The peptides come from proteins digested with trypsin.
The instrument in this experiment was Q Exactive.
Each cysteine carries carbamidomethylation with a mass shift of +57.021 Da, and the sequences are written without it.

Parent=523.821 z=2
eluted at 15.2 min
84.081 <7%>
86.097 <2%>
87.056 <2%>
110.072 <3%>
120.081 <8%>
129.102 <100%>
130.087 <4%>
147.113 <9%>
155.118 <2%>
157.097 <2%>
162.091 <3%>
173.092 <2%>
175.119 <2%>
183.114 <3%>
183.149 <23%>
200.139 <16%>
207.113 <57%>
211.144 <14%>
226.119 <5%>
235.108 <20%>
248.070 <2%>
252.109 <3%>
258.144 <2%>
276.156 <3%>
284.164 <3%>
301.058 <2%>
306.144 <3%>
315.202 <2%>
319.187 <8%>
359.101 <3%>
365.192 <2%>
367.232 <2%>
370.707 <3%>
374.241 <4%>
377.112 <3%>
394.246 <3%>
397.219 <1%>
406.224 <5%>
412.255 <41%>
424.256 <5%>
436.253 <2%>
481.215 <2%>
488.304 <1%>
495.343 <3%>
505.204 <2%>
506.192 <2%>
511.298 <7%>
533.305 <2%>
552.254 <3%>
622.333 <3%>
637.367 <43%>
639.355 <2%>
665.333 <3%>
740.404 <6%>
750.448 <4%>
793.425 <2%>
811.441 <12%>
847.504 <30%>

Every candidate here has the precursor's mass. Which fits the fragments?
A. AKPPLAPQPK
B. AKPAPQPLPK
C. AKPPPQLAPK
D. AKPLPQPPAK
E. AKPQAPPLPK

Answer D: AKPLPQPPAK. Per candidate, the matched b and y ions number 7 for A, 6 for B, 8 for C, 10 for D and 6 for E.

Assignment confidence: 99%
Ions assigned:
84.081 → imm. K-NH3
86.097 → imm. L/I
129.102 → y1-H2O
130.087 → y1-NH3
147.113 → y1
183.114 → b2-NH3
200.139 → b2
315.202 → y3
319.187 → y6++
394.246 → y4-H2O
412.255 → y4
424.256 → y8++
436.253 → internal PLPQ
488.304 → y9++
533.305 → internal PLPQP
637.367 → y6
750.448 → y7
847.504 → y8
Apparently also in the isolation window: SFATQHNLK, 2+, precursor 523.28. Ions: b2 235.108, b3 306.144, y3 374.241, y4 511.298, y5 639.355, y6 740.404, y7 811.441